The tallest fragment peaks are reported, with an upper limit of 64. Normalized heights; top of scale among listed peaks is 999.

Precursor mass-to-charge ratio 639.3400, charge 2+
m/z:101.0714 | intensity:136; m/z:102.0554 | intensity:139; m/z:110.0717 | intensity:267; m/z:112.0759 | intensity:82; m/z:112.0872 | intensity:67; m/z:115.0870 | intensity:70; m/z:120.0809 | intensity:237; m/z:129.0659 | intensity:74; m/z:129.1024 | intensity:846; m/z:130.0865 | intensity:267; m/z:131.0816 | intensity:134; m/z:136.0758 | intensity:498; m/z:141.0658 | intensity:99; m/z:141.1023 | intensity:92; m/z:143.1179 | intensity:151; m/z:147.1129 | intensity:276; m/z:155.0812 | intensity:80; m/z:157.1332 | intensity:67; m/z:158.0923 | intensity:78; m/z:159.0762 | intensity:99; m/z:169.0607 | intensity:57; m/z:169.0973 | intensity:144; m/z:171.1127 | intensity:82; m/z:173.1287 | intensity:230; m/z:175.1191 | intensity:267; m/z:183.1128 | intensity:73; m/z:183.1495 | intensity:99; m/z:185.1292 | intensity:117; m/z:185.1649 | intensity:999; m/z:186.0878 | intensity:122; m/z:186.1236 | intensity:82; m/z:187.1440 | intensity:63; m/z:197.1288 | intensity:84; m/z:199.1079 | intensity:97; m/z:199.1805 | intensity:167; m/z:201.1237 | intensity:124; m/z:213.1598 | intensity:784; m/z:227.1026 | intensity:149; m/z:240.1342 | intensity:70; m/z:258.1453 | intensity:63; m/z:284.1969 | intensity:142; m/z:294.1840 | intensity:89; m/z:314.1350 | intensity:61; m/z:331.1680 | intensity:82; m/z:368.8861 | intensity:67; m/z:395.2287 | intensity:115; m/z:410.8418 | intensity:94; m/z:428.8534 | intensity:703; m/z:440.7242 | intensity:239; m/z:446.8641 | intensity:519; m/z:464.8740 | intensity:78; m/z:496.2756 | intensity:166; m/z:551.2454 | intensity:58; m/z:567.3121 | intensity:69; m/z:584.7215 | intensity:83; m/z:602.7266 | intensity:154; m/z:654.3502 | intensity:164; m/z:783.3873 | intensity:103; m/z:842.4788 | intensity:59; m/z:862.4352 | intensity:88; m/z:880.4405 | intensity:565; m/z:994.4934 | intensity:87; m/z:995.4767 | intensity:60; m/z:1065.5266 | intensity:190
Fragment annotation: 147.1129 = y1 +K | 294.1840 = y2 +F | 395.2287 = y3 +T | 496.2756 = y4 +T | 567.3121 = y5 +A | 654.3502 = y6 +S | 783.3873 = y7 +E | 880.4405 = y8 +P | 440.7242 = y8++ | 994.4934 = y9 +N | 1065.5266 = y10 +A | 213.1598 = b2 +VL | 284.1969 = b3 +A | 129.1024 = y1-H2O | 130.0865 = y1-NH3 | 862.4352 = y8-H2O | 185.1649 = a2 | 314.1350 = internal PES | 102.0554 = imm. E | 120.0809 = imm. F
Match: VLANPESATTFK
ID confidence: 0.99
Monoisotopic mass: 1276.6663 Da
Mass error: -0.7 ppm
Backbone bonds with an ion: 10 of 11
Neutral mass: 1276.665 Da
Residues the ladder does not order: V1-L2

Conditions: The sample comes from Homo sapiens. Experimental condition: material: breast tissue section, tumor-distant; clinical group: breast adenocarcinoma; method: label-free LC-MS/MS, Q Exactive. Fragmentation was carried out by HCD.